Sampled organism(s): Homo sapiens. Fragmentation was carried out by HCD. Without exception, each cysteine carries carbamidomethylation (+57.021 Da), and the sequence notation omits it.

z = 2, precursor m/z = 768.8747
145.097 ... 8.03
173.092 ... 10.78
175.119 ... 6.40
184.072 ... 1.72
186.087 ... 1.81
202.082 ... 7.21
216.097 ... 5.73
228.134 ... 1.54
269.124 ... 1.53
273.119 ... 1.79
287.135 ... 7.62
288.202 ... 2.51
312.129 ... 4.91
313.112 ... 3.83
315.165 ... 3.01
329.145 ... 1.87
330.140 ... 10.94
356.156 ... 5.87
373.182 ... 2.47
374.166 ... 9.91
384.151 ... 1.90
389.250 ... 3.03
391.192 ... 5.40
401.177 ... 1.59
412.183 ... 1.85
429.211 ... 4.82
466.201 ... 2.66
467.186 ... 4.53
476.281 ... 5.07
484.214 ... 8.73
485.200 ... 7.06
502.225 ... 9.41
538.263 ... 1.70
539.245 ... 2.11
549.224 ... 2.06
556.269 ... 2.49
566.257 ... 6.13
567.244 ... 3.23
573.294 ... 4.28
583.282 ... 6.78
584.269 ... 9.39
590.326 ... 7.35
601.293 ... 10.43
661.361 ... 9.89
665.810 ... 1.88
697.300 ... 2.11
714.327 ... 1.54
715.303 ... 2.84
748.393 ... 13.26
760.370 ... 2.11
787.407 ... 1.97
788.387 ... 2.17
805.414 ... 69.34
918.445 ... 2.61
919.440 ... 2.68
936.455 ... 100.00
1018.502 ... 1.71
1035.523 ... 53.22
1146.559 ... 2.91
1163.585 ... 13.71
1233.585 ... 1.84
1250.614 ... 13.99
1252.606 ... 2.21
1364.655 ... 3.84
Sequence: TANSQVMGSANSTLR, 0.99
Modified residues: none | Mass error: -0.9 ppm | Intensity explained: 90% | Neutral mass: 1535.735 Da | Order not shown by the fragments: T1-A2
Peak assignments:
936.455,y9
805.414,y8
1035.523,y10
1250.614,y12
1163.585,y11
748.393,y7
330.140,int(NSQ)
173.092,b2
601.293,b6
374.166,b4
661.361,y6
502.225,b5
584.269,b6-NH3
484.214,b5-H2O
145.097,a2
287.135,b3
590.326,y5
202.082,int(NS)
485.200,b5-NH3
583.282,b6-H2O
175.119,y1
356.156,b4-H2O
216.097,int(SQ)
476.281,y4
312.129,int(NSQ-H2O)
429.211,int(NSQV)
573.294,y5-NH3
1364.655,y13
389.250,y3
315.165,int(SQV)
1146.559,y11-NH3
715.303,b7-NH3
919.440,y9-H2O M+1
918.445,y9-H2O
288.202,y2
788.387,y8-NH3
787.407,y8-H2O
1233.585,y12-NH3
186.087,int(AN)
273.119,int(ANS)
184.072,int(NS-H2O)
1018.502,y10-NH3
401.177,int(ANSQ)
228.134,int(QV)
714.327,b7-H2O
269.124,b3-H2O